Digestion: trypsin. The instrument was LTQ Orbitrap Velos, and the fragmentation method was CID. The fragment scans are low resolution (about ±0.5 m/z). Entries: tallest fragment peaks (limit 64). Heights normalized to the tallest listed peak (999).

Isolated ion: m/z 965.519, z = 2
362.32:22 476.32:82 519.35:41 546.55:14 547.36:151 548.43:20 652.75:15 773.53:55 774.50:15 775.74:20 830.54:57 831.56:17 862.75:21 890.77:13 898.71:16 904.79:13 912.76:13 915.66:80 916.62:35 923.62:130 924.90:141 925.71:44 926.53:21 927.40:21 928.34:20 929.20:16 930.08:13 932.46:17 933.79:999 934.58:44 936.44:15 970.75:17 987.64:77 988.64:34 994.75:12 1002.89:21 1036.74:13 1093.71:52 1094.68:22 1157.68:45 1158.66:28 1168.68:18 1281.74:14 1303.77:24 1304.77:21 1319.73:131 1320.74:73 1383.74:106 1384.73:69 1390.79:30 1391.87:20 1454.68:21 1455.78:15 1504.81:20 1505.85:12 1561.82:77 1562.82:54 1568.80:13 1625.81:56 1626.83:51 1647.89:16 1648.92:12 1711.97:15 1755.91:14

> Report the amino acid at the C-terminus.
It is arginine (R).

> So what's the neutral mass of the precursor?
1929.023 Da, which is the difference m/z − 1.00728 multiplied by 2.

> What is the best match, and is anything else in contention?
[+304.2054]-GNAPEGLPQLM[+15.9949]EVVR, 0.99

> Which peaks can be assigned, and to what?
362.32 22 b(1)
476.32 82 b(2)
519.35 41 a(3)
546.55 14 unassigned
547.36 151 b(3)
548.43 20 b(3) iso1
652.75 15 unassigned
773.53 55 b(5)
774.50 15 b(5) iso1
775.74 20 unassigned
830.54 57 b(6)
831.56 17 b(6) iso1
862.75 21 unassigned
890.77 13 unassigned
898.71 16 unassigned
904.79 13 unassigned
912.76 13 unassigned
915.66 80 a(7)
916.62 35 unassigned
923.62 130 unassigned
924.90 141 unassigned
925.71 44 unassigned
926.53 21 unassigned
927.40 21 unassigned
928.34 20 unassigned
929.20 16 unassigned
930.08 13 unassigned
932.46 17 unassigned
933.79 999 unassigned
934.58 44 unassigned
936.44 15 unassigned
970.75 17 unassigned
987.64 77 y(8)
988.64 34 y(8) iso1
994.75 12 unassigned
1002.89 21 unassigned
1036.74 13 unassigned
1093.71 52 unassigned
1094.68 22 unassigned
1157.68 45 y(10)
1158.66 28 y(10) iso1
1168.68 18 b(9)
1281.74 14 b(10)
1303.77 24 unassigned
1304.77 21 unassigned
1319.73 131 unassigned
1320.74 73 unassigned
1383.74 106 y(12)
1384.73 69 y(12) iso1
1390.79 30 unassigned
1391.87 20 unassigned
1454.68 21 y(13)
1455.78 15 y(13) iso1
1504.81 20 unassigned
1505.85 12 unassigned
1561.82 77 unassigned
1562.82 54 unassigned
1568.80 13 unassigned
1625.81 56 unassigned
1626.83 51 unassigned
1647.89 16 unassigned
1648.92 12 unassigned
1711.97 15 unassigned
1755.91 14 unassigned

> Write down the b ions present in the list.
b1, b2, b3, b5, b6, b9 and b10.

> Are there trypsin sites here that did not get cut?
Missed cleavages: none.

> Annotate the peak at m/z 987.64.
That peak, m/z 987.64, is y(8): the last 8 residues (PQLMEVVR), charge 1+.